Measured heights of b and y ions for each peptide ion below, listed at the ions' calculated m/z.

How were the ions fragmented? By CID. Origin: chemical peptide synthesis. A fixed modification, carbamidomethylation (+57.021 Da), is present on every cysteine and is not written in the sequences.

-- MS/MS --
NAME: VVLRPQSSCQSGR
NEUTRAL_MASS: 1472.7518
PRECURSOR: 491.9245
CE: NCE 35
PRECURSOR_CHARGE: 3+
m/z          Abund        Annotation
175.12       4            y1
199.14       62           b2
224.12       1            y4^2+
232.14       2            y2
234.67       1            b4^2+
283.19       2            b5^2+
304.13       6            y5^2+
312.23       4            b3
319.17       9            y3
347.22       11           b6^2+
347.65       11           y6^2+
390.74       9            b7^2+
391.17       9            y7^2+
434.26       29           b8^2+
447.23       20           y4
455.20       4            y8^2+
468.33       15           b4
503.72       22           y9^2+
514.27       13           b9^2+
578.30       9            b10^2+
581.77       43           y10^2+
607.26       24           y5
621.82       7            b11^2+
638.31       999          y11^2+
650.33       3            b12^2+
687.85       135          y12^2+
693.44       5            b6
694.29       8            y6
780.47       5            b7
781.33       8            y7
867.50       4            b8
909.38       1            y8
1006.44      1            y9
1027.54      1            b9
1155.59      1            b10

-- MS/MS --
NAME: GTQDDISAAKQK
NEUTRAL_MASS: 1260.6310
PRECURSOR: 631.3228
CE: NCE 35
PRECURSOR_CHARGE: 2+
m/z          Abund        Annotation
275.17       174          y2
287.14       64           b3
373.23       47           y7^2+
402.16       187          b4
403.27       298          y3
430.75       80           y8^2+
474.30       462          y4
488.26       102          y9^2+
494.24       30           b10^2+
517.19       408          b5
545.34       489          y5
552.29       519          y10^2+
558.27       70           b11^2+
602.81       266          y11^2+
632.37       9            y6
717.30       46           b7
745.46       999          y7
788.34       62           b8
859.38       139          b9
860.48       722          y8
975.51       686          y9
987.47       69           b10
1103.57      113          y10
1115.53      299          b11

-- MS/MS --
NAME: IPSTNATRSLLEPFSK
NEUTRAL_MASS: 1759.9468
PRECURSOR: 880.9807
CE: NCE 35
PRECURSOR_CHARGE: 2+
m/z          Abund        Annotation
298.18       8            b3
381.21       47           y3
399.22       38           b4
421.23       8            b8^2+
478.27       523          y4
513.27       22           b5
521.29       22           b10^2+
584.30       25           b6
589.33       144          y10^2+
607.31       94           y5
642.35       95           b12^2+
681.87       27           y12^2+
690.88       50           b13^2+
720.39       101          y6
732.40       131          y13^2+
764.41       38           b14^2+
775.91       93           y14^2+
807.93       172          b15^2+
824.44       513          y15^2+
833.48       71           y7
841.45       114          b8
920.51       51           y8
928.48       80           b9
1041.57      144          b10
1076.61      78           y9
1154.65      284          b11
1177.66      88           y10
1248.69      63           y11
1283.70      999          b12
1362.74      40           y12
1380.75      11           b13
1463.79      15           y13
1527.82      70           b14
1550.82      49           y14
1614.85      34           b15
1647.87      3            y15

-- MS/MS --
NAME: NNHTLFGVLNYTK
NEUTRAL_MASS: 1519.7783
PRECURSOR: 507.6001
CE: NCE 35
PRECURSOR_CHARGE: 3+
m/z          Abund        Annotation
147.11       10           y1
206.12       2            y3^2+
229.09       7            b2
234.10       3            b4^2+
248.16       32           y2
263.14       6            y4^2+
290.65       20           b5^2+
319.68       167          y5^2+
364.18       88           b6^2+
366.15       6            b3
369.21       102          y6^2+
392.69       68           b7^2+
397.72       202          y7^2+
411.22       69           y3
442.22       849          b8^2+
467.20       15           b4
471.26       374          y8^2+
498.77       421          b9^2+
525.27       431          y4
527.80       8            y9^2+
555.79       53           b10^2+
578.32       8            y10^2+
580.28       173          b5
637.32       75           b11^2+
638.35       999          y5
646.85       21           y11^2+
687.84       143          b12^2+
703.88       36           y12^2+
727.35       197          b6
737.42       96           y6
784.37       138          b7
794.44       239          y7
883.44       135          b8
941.51       27           y8
996.53       4            b9
1273.63      1            b11

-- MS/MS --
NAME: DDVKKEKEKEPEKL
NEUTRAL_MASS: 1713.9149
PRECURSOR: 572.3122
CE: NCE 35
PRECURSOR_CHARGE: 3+
m/z          Abund        Annotation
195.12       4            y3^2+
231.06       51           b2
260.20       114          y2
308.17       1            y5^2+
330.13       31           b3
358.18       5            b6^2+
372.22       56           y6^2+
389.24       7            y3
422.23       189          b7^2+
436.74       36           y7^2+
458.22       72           b4
486.29       361          y4
500.79       185          y8^2+
550.80       176          b9^2+
565.31       13           y9^2+
586.32       36           b5
615.32       247          b10^2+
615.33       247          y5
629.36       257          y10^2+
663.85       28           b11^2+
693.40       268          y11^2+
715.36       94           b6
728.37       999          b12^2+
742.94       162          y12^2+
743.43       275          y6
792.42       504          b13^2+
800.45       7            y13^2+
843.46       41           b7
872.47       82           y7
972.50       31           b8
1000.57      25           y8
1100.59      12           b9
1129.61      12           y9
1229.64      26           b10
1257.70      1            y10
1455.73      1            b12

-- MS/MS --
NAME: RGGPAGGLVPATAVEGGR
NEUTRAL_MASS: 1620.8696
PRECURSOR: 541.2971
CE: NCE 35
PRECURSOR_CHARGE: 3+
m/z          Abund        Annotation
175.12       6            y1
184.61       2            b4^2+
214.13       2            b2
220.12       3            b5^2+
232.14       12           y2
259.14       4            y5^2+
271.15       2            b3
277.15       6            b7^2+
289.16       68           y3
333.69       104          b8^2+
345.18       8            y7^2+
383.22       744          b9^2+
418.20       68           y4
429.23       999          y9^2+
431.75       22           b10^2+
439.24       3            b5
467.27       30           b11^2+
478.76       47           y10^2+
496.26       4            b6
517.27       141          y5
535.30       41           y11^2+
553.28       124          b7
553.31       124          b13^2+
563.81       4            y12^2+
588.31       43           y6
592.33       2            y13^2+
602.84       131          b14^2+
627.84       3            y14^2+
666.37       270          b8
667.36       240          b15^2+
676.37       6            y15^2+
689.36       28           y7
695.88       36           b16^2+
704.88       5            y16^2+
724.39       14           b17^2+
733.39       4            y17^2+
760.39       13           y8
765.44       467          b9
857.45       560          y9
862.49       1            b10
933.53       5            b11
956.52       7            y10
1034.57      1            b12
1351.73      1            y15

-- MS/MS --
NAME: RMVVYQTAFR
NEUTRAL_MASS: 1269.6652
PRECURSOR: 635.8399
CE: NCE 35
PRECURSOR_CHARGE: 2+
m/z          Abund        Annotation
288.15       68           b2
322.19       56           y2
325.18       25           b5^2+
387.22       77           b3
389.21       26           b6^2+
393.20       77           y6^2+
393.22       77           y3
439.73       109          b7^2+
475.25       13           b8^2+
486.29       263          b4
492.27       19           y8^2+
494.27       119          y4
548.78       31           b9^2+
557.79       38           y9^2+
622.33       136          y5
649.35       234          b5
777.41       334          b6
785.39       399          y6
878.46       214          b7
884.46       399          y7
949.49       716          b8
983.53       615          y8
1096.56      703          b9
1114.57      999          y9

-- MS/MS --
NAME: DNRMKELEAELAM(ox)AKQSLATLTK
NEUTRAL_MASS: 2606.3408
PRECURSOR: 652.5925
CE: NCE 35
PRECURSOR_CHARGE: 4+
m/z          Abund        Annotation
230.08       16           b2
248.16       26           y2
258.79       6            b6^3+
259.11       6            b4^2+
267.17       9            y5^2+
296.48       3            b7^3+
323.71       18           y6^2+
339.50       12           b8^3+
354.22       16           y10^3+
361.24       28           y3
363.18       9            b9^3+
367.23       14           y7^2+
386.18       49           b3
387.68       65           b6^2+
403.23       14           y11^3+
431.26       27           y8^2+
444.22       98           b7^2+
462.29       45           y4
467.57       21           b12^3+
495.30       38           y9^2+
507.62       53           y14^3+
508.75       66           b8^2+
516.58       21           b13^3+
517.22       68           b4
531.30       51           y15^3+
533.33       60           y5
540.26       36           b14^3+
544.26       54           b9^2+
574.31       27           y16^3+
582.96       67           b15^3+
604.34       90           y11^2+
612.00       63           y17^3+
639.86       310          y12^2+
645.31       69           b5
646.41       87           y6
654.65       1            b17^3+
665.33       76           b11^2+
692.35       44           b18^3+
696.40       130          y13^2+
697.72       79           y19^3+
700.85       999          b12^2+
716.03       30           b19^3+
733.45       214          y7
741.40       50           y20^3+
749.71       82           b20^3+
760.92       224          y14^2+
774.36       139          b6
774.36       139          b13^2+
787.40       242          b21^3+
793.43       118          y21^3+
796.44       243          y15^2+
809.88       89           b14^2+
821.09       145          b22^3+
831.45       58           y22^3+
860.96       136          y16^2+
861.50       286          y8
873.93       87           b15^2+
887.44       40           b7
917.50       84           y17^2+
937.96       8            b16^2+
981.47       25           b17^2+
982.02       25           y18^2+
989.60       33           y9
1016.48      30           b8
1038.02      6            b18^2+
1046.07      20           y19^2+
1060.64      22           y10
1073.54      25           b19^2+
1087.52      16           b9
1111.59      4            y20^2+
1124.06      7            b20^2+
1180.60      1            b21^2+
1189.64      4            y21^2+
1207.67      2            y11
1216.56      7            b10
1231.12      1            b22^2+
1246.66      1            y22^2+
1278.71      5            y12
1329.65      5            b11
1400.68      4            b12

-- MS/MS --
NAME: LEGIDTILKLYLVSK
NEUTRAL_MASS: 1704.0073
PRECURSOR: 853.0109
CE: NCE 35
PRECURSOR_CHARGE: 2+
m/z          Abund        Annotation
243.13       22           b2
300.16       121          b3
333.21       135          y3
413.24       34           b4
446.30       157          y4
482.32       46           y8^2+
492.29       18           b9^2+
528.27       123          b5
589.38       119          y10^2+
609.36       290          y5
629.31       94           b6
630.37       47           b11^2+
646.89       153          y11^2+
686.91       15           b12^2+
703.44       73           y12^2+
722.44       541          y6
731.95       999          y13^2+
736.44       10           b13^2+
742.40       188          b7
779.96       52           b14^2+
796.47       216          y14^2+
855.48       16           b8
963.62       733          y8
983.58       83           b9
1076.71      269          y9
1096.66      231          b10
1177.76      417          y10
1259.72      227          b11
1292.78      474          y11
1372.81      195          b12
1405.87      12           y12
1462.89      116          y13
1471.88      340          b13
1558.91      91           b14
1591.93      2            y14

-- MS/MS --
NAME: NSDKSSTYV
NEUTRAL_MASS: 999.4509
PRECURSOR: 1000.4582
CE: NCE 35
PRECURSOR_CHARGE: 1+
m/z          Abund        Annotation
317.11       20           b3
382.20       21           y3
445.20       76           b4
469.23       6            y4
532.24       176          b5
556.26       12           y5
619.27       104          b6
684.36       312          y6
720.32       314          b7
799.38       125          y7
883.38       999          b8
886.42       72           y8

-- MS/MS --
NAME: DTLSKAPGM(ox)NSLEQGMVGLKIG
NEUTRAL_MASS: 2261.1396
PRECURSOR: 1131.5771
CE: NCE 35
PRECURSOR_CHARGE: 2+
m/z          Abund        Annotation
317.22       8            y3
330.17       11           b3
417.20       100          b4
430.30       24           y4
487.32       75           y5
545.29       115          b5
586.39       77           y6
616.30       401          b12^2+
616.33       401          b6
616.34       401          y12^2+
673.36       15           y13^2+
713.38       40           b7
717.43       50           y7
770.40       46           b8
773.36       73           b15^2+
774.45       126          y8
775.39       27           y15^2+
823.92       70           y16^2+
859.43       108          y17^2+
888.42       90           b17^2+
902.51       121          y9
917.44       92           b9
967.00       177          y19^2+
973.47       64           b19^2+
1023.54      82           y20^2+
1031.48      115          b10
1031.56      115          y10
1037.52      107          b20^2+
1074.06      844          y21^2+
1094.06      652          b21^2+
1118.51      5            b11
1144.64      22           y11
1231.60      129          b12
1231.67      129          y12
1345.71      109          y13
1360.64      78           b13
1488.70      73           b14
1492.75      12           y14
1545.72      23           b15
1549.77      81           y15
1646.82      999          y16
1676.76      73           b16
1717.86      353          y17
1775.83      139          b17
1845.96      35           y18
1932.99      14           y19
1945.94      68           b19

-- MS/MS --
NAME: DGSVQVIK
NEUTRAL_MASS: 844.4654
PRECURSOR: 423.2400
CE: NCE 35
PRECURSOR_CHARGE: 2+
m/z          Abund        Annotation
147.11       609          y1
173.06       226          b2
244.17       42           y4^2+
260.09       717          b3
260.20       717          y2
293.70       81           y5^2+
337.22       102          y6^2+
359.16       428          b4
359.27       428          y3
365.73       263          y7^2+
487.21       946          b5
487.32       946          y4
586.28       999          b6
586.39       999          y5
673.42       496          y6
699.37       704          b7
730.45       21           y7

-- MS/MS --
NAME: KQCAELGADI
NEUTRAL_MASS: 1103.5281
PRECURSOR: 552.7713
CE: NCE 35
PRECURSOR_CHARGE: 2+
m/z          Abund        Annotation
247.13       339          y2
257.16       25           b2
309.14       2            b5^2+
318.17       33           y3
365.68       7            b6^2+
375.19       179          y4
394.19       35           b7^2+
417.19       72           b3
429.71       91           b8^2+
487.22       999          b9^2+
488.23       477          b4
488.27       477          y5
617.27       495          b5
617.31       495          y6
688.35       73           y7
730.36       528          b6
787.38       117          b7
848.38       68           y8
858.41       666          b8
973.44       348          b9
976.44       13           y9